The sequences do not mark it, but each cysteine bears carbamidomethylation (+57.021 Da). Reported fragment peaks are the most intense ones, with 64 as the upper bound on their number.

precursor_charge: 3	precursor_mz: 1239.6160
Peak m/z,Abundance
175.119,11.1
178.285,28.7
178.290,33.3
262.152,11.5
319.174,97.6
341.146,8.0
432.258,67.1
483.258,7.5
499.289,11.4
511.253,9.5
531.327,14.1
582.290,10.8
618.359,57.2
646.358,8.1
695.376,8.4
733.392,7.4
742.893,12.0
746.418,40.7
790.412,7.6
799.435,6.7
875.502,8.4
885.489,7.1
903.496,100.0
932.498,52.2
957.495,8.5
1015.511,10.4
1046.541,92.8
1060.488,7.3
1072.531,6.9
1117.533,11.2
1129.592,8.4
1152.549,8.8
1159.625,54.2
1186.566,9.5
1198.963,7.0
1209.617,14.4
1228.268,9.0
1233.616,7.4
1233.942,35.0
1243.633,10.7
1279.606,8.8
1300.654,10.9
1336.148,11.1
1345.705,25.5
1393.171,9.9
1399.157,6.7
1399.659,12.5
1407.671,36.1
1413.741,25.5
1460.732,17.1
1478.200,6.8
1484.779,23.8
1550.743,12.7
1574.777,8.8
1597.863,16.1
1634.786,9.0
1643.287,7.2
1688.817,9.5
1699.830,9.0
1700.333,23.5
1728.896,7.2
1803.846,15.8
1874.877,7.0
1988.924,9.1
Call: AKGEIFSGLPENGIAIMNADNNDWLNWQSVIGSR
Estimated confidence: 99%
Modifications: none | Elemental formula: C163H250N46O52S | Share of listed intensity explained: 88% | Bonds covered: 28 of 33 | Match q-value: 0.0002 | Source protein: UDP-N-acetylmuramoyl-tripeptide--D-alanyl-D-alanine ligase (murF, P11880) | Organism: Escherichia coli | Order taken from the database: A1-I5, P10-E11
Ion assignments: y1 175.119, y2 262.152, y3 319.174, y4 432.258, y5 531.327, y6 618.359, y7 746.418, y8 932.498, y9 1046.541, y10 1159.625, y11 1345.705, y12 1460.732, y13 1574.777, y14 1688.817, y15 1803.846, y16 1874.877, y17 1988.924, y18 2+ 1060.488, y20 2+ 1152.549, y25 2+ 1407.671, b5 499.289, b6 646.358, b7 733.392, b8 790.412, b9 903.496, b11 1129.592, b12 1243.633, b13 1300.654, b14 1413.741, b15 1484.779, b15 2+ 742.893, b16 1597.863, b16 2+ 799.435, b17 1728.896, b19 2+ 957.495, b23 2+ 1186.566, b24 2+ 1279.606, b25 2+ 1336.148, b26 2+ 1393.171, b30 2+ 1643.287, b31 2+ 1699.830, y25-NH3 2+ 1399.157, b9-H2O 885.489, b30-NH3 2+ 1634.786, a9 875.502, precursor-H2O 3+ 1233.616, precursor-NH3 3+ 1233.942, internal-PEN 341.146, internal-PENGI 511.253, internal-PENGIA 582.290, y25-NH3 2+ M+1 1399.659, b31 2+ M+1 1700.333

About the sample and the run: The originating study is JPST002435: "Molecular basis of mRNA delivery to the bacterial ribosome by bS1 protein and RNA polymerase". Source organism: Escherichia coli. Sample details: fraction: peptide SEC fraction 6. Digestion: trypsin. Acquired on Orbitrap Fusion Lumos with HCD.